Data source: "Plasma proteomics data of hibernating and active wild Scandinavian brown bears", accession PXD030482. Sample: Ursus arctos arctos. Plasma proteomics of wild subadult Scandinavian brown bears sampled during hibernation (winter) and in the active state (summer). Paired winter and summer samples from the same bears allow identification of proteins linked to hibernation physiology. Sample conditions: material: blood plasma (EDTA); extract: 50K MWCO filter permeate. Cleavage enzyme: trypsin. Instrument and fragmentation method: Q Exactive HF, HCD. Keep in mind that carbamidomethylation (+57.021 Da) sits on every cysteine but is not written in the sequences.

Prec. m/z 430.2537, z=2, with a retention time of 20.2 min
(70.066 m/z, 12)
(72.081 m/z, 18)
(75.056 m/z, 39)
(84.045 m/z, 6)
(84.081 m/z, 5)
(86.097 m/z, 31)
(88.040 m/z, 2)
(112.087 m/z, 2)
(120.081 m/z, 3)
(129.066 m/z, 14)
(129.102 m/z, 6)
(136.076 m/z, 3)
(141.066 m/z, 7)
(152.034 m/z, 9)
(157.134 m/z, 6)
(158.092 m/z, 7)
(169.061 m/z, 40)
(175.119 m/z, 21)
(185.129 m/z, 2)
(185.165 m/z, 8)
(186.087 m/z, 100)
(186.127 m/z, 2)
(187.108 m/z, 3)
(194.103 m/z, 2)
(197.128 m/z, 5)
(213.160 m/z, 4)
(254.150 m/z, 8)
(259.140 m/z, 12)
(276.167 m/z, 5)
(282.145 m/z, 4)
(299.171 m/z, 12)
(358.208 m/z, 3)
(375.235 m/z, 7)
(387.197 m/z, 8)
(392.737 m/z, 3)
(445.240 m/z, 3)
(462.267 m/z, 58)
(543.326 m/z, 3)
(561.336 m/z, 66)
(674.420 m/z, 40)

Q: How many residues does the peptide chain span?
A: 8 residues long.

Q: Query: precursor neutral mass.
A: M = (m/z − 1.00728) × 2 = 858.493 Da.

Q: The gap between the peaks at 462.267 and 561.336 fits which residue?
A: The gap amounts to 99.069; the matching residue is valine (V) at residue mass 99.068.

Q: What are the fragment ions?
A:
y1+ +R	175.119
y2+ +T	276.167
y3+ +V	375.235
y4+ +S	462.267
y5+ +V	561.336
y6+ +I	674.420
b2+ +GQ	186.087
b3+ +I	299.171
y2-NH3+	259.140
y3-NH3+	358.208
y4-NH3+	445.240
y5-H2O+	543.326
y7-H2O++	392.737
b2-NH3+	169.061
b3-NH3+	282.145
a2+	158.092
internal-IV-CO	185.165
internal-VS	187.108
internal-IV	213.160
imm. V	72.081
imm. Q-NH3	84.045
imm. L/I	86.097
imm. R-NH3	112.087

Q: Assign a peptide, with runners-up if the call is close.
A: GQIVSVTR
Certainty: 99%

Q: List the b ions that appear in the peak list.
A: b2 and b3.

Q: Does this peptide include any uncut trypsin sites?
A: Zero missed sites.